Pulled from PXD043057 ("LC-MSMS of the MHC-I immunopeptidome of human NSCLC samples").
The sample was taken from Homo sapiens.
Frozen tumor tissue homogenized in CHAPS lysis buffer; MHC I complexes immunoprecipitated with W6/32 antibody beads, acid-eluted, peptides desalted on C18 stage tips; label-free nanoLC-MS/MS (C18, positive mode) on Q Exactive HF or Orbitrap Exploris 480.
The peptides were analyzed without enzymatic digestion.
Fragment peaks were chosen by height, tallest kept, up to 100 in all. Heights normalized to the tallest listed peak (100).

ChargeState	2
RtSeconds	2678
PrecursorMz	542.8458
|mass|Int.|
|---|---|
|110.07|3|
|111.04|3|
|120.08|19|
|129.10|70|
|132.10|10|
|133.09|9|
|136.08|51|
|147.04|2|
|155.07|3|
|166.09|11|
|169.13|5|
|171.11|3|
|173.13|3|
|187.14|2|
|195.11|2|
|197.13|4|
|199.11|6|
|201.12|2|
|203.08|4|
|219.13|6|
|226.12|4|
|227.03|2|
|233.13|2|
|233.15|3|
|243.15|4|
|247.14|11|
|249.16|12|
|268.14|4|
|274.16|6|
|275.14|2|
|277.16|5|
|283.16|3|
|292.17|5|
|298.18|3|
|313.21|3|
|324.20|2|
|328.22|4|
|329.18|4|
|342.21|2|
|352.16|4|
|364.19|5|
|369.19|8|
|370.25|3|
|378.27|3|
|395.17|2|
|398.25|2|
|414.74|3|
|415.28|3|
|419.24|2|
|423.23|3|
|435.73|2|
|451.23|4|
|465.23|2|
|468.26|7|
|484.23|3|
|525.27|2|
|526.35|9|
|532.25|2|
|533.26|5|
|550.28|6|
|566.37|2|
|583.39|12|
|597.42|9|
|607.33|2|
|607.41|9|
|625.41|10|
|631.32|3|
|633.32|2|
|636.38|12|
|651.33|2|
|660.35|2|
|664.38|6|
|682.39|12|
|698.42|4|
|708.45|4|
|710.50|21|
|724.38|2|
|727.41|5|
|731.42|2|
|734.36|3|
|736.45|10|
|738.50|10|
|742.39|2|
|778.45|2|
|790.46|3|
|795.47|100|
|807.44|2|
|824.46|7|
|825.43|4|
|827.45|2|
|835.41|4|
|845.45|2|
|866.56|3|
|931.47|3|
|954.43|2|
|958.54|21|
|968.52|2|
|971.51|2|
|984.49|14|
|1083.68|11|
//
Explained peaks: 132.10 y1, 219.13 y2, 398.25 b3, 526.35 b4, 625.41 b5, 313.21 b5 2+, 738.50 b6, 866.56 b7, 201.12 y2-H2O, 329.18 y3-H2O, 268.14 b2-NH3, 607.41 b5-H2O, 370.25 a3, 597.42 a5, 710.50 a6
Proposed peptide: QRLKVIQSL
Confidence in the match: 0.90
Could also be: none
Modifications: none
Formula: C48H89N15O13
Calculated mass: 1083.6764 Da
Error: +0.6 ppm
Taxon: Homo sapiens
Residues whose order the peaks leave open: Q1-L3